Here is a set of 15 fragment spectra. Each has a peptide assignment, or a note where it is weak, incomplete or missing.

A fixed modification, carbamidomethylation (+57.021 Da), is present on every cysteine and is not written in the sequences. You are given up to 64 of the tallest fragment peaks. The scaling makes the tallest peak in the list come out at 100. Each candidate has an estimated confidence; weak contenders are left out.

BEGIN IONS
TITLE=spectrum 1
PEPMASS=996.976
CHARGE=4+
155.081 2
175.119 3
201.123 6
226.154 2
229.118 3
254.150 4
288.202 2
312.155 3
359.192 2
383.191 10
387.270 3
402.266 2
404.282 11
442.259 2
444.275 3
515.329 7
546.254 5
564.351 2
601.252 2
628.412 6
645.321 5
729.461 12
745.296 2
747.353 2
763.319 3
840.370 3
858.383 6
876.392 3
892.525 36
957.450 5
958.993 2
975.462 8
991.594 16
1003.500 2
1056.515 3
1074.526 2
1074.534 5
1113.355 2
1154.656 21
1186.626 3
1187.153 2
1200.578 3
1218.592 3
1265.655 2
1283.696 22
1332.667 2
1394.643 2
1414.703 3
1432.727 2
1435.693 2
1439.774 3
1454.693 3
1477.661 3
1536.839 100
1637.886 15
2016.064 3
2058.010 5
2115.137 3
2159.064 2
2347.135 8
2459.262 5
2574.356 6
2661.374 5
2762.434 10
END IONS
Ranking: {"HLIVTPSGCGEQN[Deamidated]MIGMTPTVIAVHYLDETEQWEK": "45%", "HLIVTPSGCGEQ[Deamidated]NMIGMTPTVIAVHYLDETEQWEK": "5%"}
These differ only in where the modification sits.
Neutral mass: 3983.875 Da
Identified fragments (best match): b5 (564.351), b13 (1394.643), y11 (1477.661), y17 (2058.010), y18 (2159.064), y20 (2347.135)

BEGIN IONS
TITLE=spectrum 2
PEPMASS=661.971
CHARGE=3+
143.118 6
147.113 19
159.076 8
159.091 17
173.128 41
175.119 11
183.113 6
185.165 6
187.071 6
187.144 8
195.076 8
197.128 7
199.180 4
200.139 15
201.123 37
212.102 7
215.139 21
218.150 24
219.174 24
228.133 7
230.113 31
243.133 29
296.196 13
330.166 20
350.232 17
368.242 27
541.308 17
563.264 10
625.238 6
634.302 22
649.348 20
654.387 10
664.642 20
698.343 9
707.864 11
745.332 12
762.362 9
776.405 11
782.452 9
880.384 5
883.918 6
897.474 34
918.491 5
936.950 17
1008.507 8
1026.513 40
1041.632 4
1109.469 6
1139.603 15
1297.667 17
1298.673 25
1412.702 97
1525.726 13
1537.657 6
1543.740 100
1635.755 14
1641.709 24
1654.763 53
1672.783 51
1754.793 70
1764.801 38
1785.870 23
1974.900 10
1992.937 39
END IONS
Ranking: {"TQLEELEDELQATEDAK with a sodium ion in place of a proton (+21.982 Da) (unlocalised)": "90%"}
Neutral mass: 1982.891 Da
Identified fragments: y1 (147.113), y2-H2O (200.139), y2-NH3 (201.123), b2-H2O (212.102), y2 (218.150), b2 (230.113), y5 (563.264), y6 (634.302), y7-NH3 (745.332), y7 (762.362), b9 (1109.469), y14 (1641.709), y15 (1754.793)

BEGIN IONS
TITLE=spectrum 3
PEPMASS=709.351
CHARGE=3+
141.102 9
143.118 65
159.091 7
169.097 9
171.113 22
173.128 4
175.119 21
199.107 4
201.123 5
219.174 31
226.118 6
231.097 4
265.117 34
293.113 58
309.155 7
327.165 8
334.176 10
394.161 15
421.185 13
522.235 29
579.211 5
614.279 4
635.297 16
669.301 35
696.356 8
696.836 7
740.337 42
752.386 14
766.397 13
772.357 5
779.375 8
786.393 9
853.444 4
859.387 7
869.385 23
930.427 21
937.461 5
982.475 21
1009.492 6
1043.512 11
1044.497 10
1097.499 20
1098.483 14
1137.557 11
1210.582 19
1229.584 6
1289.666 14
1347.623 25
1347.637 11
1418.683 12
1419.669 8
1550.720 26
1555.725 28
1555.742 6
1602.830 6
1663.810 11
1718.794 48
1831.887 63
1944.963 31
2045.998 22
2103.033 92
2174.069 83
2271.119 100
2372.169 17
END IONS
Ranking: no confident match
Neutral mass: 2125.031 Da

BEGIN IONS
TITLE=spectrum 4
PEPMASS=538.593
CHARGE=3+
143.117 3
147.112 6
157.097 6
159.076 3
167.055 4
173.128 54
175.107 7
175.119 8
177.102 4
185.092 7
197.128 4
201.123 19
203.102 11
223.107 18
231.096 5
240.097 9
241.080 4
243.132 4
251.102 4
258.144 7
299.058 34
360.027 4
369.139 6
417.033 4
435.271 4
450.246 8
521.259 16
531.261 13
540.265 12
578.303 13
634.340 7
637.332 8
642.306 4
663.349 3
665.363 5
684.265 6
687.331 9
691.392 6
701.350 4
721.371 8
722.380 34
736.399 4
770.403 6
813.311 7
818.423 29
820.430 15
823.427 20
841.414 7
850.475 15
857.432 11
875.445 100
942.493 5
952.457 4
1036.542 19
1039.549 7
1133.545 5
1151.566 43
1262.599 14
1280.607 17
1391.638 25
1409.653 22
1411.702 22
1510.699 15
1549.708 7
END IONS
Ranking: {"TTEEN[Deamidated]GEKGTEIFR at M+2": "90%"}
Modifications: deamidation on N5
Theoretical neutral mass: 1610.7424 Da
Explained intensity: 30%
Bonds covered: 10 of 13
Source protein: Inter-alpha-trypsin inhibitor heavy chain H5 (ITIH5, Q86UX2)
Neutral mass: 1612.757 Da (M+2 peak)
Identified fragments: a2 (175.107), y1 (175.119), b2-H2O (185.092), b2 (203.102), y3 (435.271), y5 (665.363), y6 (722.380), y7 (850.475), y9 (1036.542), y10 (1151.566), y11-H2O (1262.599), y11 (1280.607), y12-H2O (1391.638), y12 (1409.653), y13 (1510.699)

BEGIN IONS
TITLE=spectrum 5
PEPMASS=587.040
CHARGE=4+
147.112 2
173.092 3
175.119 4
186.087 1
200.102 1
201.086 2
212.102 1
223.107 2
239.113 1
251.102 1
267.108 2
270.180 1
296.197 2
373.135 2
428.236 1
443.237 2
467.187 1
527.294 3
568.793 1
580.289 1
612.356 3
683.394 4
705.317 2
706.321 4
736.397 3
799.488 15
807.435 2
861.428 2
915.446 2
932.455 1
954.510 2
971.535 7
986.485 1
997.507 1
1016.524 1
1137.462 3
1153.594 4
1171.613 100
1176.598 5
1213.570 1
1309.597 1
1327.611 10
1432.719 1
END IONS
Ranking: {"HEEAPGHRPTTNPNASK[Formyl]FAQK": "35%"}
Neutral mass: 2344.131 Da
Identified fragments: y1 (147.112), a2 (239.113), b2 (267.108), b4 (467.187), y6 (736.397), y7 (807.435), b11 (1213.570), b12-H2O (1309.597), b12 (1327.611)

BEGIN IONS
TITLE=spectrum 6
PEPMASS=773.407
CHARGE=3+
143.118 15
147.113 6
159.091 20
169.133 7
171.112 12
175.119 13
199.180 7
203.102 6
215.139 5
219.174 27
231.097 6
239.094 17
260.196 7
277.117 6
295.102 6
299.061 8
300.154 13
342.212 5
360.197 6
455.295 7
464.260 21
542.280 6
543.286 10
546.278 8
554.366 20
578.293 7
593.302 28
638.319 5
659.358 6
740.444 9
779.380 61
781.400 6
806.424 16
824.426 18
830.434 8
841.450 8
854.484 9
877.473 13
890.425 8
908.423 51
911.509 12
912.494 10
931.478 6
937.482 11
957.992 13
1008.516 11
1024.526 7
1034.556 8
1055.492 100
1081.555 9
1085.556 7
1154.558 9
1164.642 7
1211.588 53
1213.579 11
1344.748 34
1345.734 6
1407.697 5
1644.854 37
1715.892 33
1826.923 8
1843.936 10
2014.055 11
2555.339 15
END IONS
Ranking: {"AK[Methyl]QIVWNGPVGVFEWEAFAR": "85%"}
Modifications: methylation on K2
Theoretical neutral mass: 2317.2008 Da
Explained intensity: 46%
Bonds covered: 14 of 19
Source protein: Phosphoglycerate kinase 1 (PGK1, P00558)
Neutral mass: 2317.199 Da
Identified fragments: Imm-W (159.091), y1 (175.119), int FE (277.117), b3 (342.212), b4 (455.295), y4 (464.260), b5 (554.366), y5 (593.302), b6 (740.444), y6 (779.380), b7 (854.484), y7 (908.423), b8 (911.509), y8 (1055.492), y9 (1154.558), b11 (1164.642), y10 (1211.588), y12 (1407.697)

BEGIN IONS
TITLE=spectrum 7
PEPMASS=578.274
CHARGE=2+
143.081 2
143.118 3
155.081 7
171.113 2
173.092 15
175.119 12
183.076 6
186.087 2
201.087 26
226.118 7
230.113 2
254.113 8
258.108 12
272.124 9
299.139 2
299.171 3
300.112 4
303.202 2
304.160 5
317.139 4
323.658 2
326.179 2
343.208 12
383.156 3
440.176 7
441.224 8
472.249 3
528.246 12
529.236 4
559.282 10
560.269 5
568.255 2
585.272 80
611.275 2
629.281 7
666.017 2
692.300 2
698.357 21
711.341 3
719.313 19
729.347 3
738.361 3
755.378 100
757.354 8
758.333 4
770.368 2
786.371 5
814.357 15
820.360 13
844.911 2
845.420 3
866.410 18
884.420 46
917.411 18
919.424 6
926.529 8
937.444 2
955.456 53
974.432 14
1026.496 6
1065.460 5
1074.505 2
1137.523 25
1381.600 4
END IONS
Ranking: unassigned
Neutral mass: 1154.533 Da

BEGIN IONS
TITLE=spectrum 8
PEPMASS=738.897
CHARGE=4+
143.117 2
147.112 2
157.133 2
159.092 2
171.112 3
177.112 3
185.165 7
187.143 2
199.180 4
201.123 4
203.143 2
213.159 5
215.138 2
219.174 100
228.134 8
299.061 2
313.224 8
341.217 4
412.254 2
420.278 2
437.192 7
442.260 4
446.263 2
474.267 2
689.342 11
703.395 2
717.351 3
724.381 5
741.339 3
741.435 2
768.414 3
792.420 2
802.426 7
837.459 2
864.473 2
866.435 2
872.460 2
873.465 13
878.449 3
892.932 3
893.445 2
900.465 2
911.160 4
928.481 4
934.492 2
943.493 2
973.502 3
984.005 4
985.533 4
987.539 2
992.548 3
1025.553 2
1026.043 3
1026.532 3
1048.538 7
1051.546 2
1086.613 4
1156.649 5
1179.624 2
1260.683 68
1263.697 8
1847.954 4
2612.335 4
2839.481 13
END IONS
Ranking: {"IGGILANELSVDEAALHAAVIAINEAVEK + a sodium ion in place of a proton (+21.982 Da) (site open)": "90%"}
Source protein: Ras GTPase-activating-like protein IQGAP2 (IQGAP2, Q13576)
Neutral mass: 2951.559 Da
Identified fragments: a2 (143.117), y1 (147.112), b2 (171.112), b3 (228.134), a4 (313.224), b4 (341.217), int ILAN (412.254), y4 (446.263), y6 (689.342), b8 (768.414), y7 (802.426), b9-NH3 (864.473), y8 (873.465), b19++ (934.492), y18++ (943.493), b20++ (984.005), y11 (1156.649), y25 (2612.335), y28 (2839.481)

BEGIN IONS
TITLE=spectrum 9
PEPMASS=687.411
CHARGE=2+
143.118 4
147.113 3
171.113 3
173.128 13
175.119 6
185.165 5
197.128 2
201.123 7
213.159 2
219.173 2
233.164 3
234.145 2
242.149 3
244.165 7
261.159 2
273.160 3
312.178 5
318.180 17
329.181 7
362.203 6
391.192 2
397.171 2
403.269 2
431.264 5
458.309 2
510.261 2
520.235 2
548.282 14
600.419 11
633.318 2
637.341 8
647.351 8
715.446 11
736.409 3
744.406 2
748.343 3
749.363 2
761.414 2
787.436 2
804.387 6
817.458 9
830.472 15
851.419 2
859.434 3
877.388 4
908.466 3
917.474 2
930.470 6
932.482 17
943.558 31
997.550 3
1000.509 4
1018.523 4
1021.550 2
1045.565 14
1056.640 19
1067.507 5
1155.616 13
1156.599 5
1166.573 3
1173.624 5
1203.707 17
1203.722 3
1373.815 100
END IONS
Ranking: {"GLFIIDDK[Methyl]GILR": "90%"}
Modifications: methylation on K8
Theoretical neutral mass: 1372.8078 Da
Explained intensity: 51%
Bonds covered: 8 of 11
Neutral mass: 1372.807 Da
Identified fragments: a2 (143.118), b2 (171.113), y1 (175.119), b3 (318.180), a4 (403.269), b4 (431.264), y4 (458.309), y5 (600.419), y6 (715.446), y7 (830.472), y8 (943.558), y9 (1056.640), y10 (1203.707), precursor (1373.815)

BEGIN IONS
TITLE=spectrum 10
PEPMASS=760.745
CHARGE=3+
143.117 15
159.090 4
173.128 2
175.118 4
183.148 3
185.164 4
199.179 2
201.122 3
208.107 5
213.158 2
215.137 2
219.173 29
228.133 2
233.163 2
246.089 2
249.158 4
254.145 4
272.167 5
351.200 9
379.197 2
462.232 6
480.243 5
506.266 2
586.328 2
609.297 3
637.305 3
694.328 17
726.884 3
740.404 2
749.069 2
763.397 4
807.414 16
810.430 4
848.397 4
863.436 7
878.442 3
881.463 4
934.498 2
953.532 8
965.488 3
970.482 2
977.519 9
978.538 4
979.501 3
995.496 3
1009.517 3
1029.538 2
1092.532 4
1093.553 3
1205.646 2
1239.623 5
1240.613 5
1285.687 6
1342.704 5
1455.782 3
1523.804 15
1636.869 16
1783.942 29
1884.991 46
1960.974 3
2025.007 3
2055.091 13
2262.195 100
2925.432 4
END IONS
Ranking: {"QPGITFIAAK[Methyl]FDGILGMAYPR": "85%"}
Modifications: methylation on K10
Theoretical neutral mass: 2279.2136 Da
Explained intensity: 47%
Bonds covered: 15 of 20
Source protein: Cathepsin D (CTSD, P07339)
Neutral mass: 2279.213 Da
Identified fragments: y1 (175.118), b2-H2O (208.107), int IT (215.137), y2 (272.167), b4-NH3 (379.197), int K[Methyl]FDG (462.232), b5-NH3 (480.243), y4 (506.266), b11-NH3++ (586.328), y5 (637.305), y6 (694.328), y13++ (726.884), b7-NH3 (740.404), y7 (807.414), y15-NH3++ (810.430), y17-NH3++ (934.498), y9 (977.519), y10 (1092.532), y11 (1239.623), b12-H2O (1285.687), b13-H2O (1342.704), b14-H2O (1455.782), y14 (1523.804), y15 (1636.869), y16 (1783.942), y17 (1884.991), y19 (2055.091)

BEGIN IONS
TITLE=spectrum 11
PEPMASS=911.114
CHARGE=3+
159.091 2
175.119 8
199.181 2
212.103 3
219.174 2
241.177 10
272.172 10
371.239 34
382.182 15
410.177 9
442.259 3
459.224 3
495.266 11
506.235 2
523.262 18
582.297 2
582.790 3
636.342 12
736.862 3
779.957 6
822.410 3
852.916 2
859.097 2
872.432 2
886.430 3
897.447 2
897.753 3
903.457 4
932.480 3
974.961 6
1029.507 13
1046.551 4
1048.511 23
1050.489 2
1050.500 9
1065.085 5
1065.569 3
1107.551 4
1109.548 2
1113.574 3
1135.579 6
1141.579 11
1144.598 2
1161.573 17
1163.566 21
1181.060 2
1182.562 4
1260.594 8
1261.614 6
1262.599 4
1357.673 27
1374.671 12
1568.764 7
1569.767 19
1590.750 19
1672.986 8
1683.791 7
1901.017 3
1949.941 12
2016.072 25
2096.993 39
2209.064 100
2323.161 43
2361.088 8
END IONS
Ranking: no reliable match
Neutral mass: 2730.320 Da

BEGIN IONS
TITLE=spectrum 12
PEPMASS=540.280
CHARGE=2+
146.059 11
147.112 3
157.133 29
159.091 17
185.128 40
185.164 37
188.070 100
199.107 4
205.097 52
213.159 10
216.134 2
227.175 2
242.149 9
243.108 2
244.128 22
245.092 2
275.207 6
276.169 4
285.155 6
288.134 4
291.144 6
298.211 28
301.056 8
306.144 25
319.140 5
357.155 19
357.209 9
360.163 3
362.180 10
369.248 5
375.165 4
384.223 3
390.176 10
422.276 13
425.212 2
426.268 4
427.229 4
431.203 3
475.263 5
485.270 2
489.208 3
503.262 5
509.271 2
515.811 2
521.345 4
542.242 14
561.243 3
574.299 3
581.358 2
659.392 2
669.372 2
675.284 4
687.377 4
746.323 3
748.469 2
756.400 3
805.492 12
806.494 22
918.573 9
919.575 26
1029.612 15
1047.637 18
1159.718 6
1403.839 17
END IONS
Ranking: {"ALLAGGGFSTW": "99%"}
Modifications: none
Theoretical neutral mass: 1078.5447 Da
Explained intensity: 33%
Bonds covered: 7 of 10
Source protein: Exostosin-2 (EXT2, Q93063)
Neutral mass: 1078.545 Da
Termini: one end was not made by the enzyme
Identified fragments: a2 (157.133), Imm-W (159.091), b2 (185.128), y1 (205.097), int LAG (242.149), int AGGG (243.108), y2-H2O (288.134), b3 (298.211), y2 (306.144), int GGGF (319.140), b4 (369.248), y3-H2O (375.165), b5 (426.268), b8-H2O (669.372), b8 (687.377), b9-H2O (756.400)

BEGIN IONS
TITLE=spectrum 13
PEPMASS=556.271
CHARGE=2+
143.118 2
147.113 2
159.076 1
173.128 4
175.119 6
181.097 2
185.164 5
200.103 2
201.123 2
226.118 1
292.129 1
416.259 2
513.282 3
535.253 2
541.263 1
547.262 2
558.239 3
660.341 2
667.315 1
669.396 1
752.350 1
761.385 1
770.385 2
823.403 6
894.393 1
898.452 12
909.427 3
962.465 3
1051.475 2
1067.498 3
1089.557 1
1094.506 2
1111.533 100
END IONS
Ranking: {"SLETENAGLR + a sodium ion in place of a proton (+21.982 Da) (site open)": "40%"}
Neutral mass: 1110.527 Da
Identified fragments: a2 (173.128), y1 (175.119), b2 (201.123), y4 (416.259), y5-NH3 (513.282), precursor-H2O++ (547.262), y8-NH3 (894.393), precursor (1111.533)

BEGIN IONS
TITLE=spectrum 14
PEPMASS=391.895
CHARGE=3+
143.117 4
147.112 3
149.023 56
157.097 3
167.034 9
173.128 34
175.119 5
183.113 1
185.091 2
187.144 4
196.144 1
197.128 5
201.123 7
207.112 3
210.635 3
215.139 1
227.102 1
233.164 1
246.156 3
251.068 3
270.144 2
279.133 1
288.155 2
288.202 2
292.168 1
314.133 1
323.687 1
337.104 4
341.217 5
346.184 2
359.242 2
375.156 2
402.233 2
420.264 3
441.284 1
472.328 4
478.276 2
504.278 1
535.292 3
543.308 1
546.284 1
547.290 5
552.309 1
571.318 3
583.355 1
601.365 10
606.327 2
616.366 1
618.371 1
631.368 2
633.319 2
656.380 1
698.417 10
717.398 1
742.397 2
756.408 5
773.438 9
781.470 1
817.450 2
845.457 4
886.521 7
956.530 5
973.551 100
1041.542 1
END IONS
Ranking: {"SISISVAR[Methyl]GGGR": "35%"}
Neutral mass: 1172.663 Da
Identified fragments: a2 (173.128), y1 (175.119), b2-H2O (183.113), b2 (201.123), b3-H2O (270.144), b3 (288.155), y4 (346.184), y10-H2O++ (478.276), y8-NH3 (756.408), y8 (773.438), y9 (886.521), y10-NH3 (956.530), y10 (973.551)

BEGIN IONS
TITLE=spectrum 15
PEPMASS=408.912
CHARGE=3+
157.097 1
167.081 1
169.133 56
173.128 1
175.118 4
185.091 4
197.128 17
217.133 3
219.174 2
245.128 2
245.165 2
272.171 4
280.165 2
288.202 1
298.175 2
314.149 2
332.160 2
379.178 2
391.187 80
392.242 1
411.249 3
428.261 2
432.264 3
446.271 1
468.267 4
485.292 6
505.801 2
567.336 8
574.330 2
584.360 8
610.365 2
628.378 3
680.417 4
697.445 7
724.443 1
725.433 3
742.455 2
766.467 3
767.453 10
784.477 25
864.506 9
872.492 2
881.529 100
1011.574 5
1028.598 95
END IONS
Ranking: {"SLARRGPGRPR at M+2": "75%"}
Neutral mass: 1223.714 Da (M+2 peak)
Identified fragments: a2 (173.128), y1 (175.118), y2 (272.171), y3-NH3 (411.249), b4 (428.261), y4-NH3 (468.267), y4 (485.292), b5-NH3 (567.336), b5 (584.360)

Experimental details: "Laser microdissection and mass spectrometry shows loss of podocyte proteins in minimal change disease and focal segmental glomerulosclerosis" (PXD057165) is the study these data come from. organism=Homo sapiens. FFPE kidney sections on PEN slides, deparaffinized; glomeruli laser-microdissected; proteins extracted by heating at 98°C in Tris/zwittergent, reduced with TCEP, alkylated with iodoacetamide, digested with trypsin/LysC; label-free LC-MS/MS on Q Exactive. Enzyme used for proteolysis: trypsin. The data come from Q Exactive.